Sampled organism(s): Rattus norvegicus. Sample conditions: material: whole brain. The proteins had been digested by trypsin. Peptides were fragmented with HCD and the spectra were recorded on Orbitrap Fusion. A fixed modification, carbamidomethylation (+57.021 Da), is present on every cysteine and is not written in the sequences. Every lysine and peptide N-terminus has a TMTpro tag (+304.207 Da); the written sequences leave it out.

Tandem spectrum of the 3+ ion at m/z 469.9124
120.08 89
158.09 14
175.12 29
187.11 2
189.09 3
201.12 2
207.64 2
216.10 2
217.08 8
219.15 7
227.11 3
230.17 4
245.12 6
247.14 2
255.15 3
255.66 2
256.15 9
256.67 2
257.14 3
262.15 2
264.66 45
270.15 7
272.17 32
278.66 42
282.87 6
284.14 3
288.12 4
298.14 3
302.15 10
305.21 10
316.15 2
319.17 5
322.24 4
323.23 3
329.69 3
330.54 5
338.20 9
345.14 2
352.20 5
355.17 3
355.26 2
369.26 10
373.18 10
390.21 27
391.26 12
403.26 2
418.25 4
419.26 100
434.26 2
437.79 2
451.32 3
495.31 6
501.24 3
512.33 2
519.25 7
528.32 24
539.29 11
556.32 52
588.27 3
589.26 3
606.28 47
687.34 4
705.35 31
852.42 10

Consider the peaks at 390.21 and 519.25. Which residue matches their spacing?
The residue matching the gap of 129.04 is glutamate (E), residue mass 129.04.

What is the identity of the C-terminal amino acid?
It is arginine (R).

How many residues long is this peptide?
The peptide is 10 residues long.

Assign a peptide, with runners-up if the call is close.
{"NHFVSEAGSR": "90%"}

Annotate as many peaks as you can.
175.12 [y1], 262.15 [y2], 319.17 [y3], 390.21 [y4], 519.25 [y5], 606.28 [y6], 705.35 [y7], 852.42 [y8], 419.26 [b1], 556.32 [b2], 278.66 [b2++], 352.20 [b3++], 158.09 [y1-NH3], 245.12 [y2-NH3], 302.15 [y3-NH3], 373.18 [y4-NH3], 501.24 [y5-H2O], 588.27 [y6-H2O], 589.26 [y6-NH3], 687.34 [y7-H2O], 539.29 [b2-NH3], 270.15 [b2-NH3++], 391.26 [a1], 528.32 [a2], 187.11 [internal VS], 189.09 [internal SE-CO], 216.10 [internal AGS], 217.08 [internal SE], 219.15 [internal FV-CO], 247.14 [internal FV], 288.12 [internal SEA], 298.14 [internal VSE-H2O], 316.15 [internal VSE], 345.14 [internal SEAG], 120.08 [imm. F], 305.21 [tag ion]

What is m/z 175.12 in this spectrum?
Peak m/z 175.12 -> y1: the last residue (R), charge 1+.

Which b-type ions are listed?
b1, b2 and b3.

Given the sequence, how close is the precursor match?
The theoretical m/z is 469.9148, which gives an error of -5.2 ppm.